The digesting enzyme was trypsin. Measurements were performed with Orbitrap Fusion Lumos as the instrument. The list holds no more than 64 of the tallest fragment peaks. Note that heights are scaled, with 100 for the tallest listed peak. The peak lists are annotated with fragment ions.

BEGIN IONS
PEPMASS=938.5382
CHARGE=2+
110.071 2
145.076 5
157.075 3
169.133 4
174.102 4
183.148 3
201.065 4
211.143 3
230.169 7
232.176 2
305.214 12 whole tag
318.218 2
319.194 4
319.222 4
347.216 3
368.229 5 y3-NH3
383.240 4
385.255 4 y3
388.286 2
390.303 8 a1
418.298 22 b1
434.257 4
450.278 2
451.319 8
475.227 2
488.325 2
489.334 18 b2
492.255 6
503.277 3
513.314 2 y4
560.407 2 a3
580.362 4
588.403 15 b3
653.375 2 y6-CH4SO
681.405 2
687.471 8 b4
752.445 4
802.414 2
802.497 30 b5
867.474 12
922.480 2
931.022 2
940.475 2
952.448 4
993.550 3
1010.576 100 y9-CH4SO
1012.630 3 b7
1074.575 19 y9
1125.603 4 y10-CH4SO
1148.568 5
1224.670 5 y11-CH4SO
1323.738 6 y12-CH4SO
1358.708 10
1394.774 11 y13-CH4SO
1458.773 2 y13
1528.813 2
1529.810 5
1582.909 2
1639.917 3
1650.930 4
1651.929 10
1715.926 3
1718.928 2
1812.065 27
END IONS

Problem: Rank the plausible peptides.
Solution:
- (tmtpro)-LAVVDPLFGM(ox)QPIR, 99%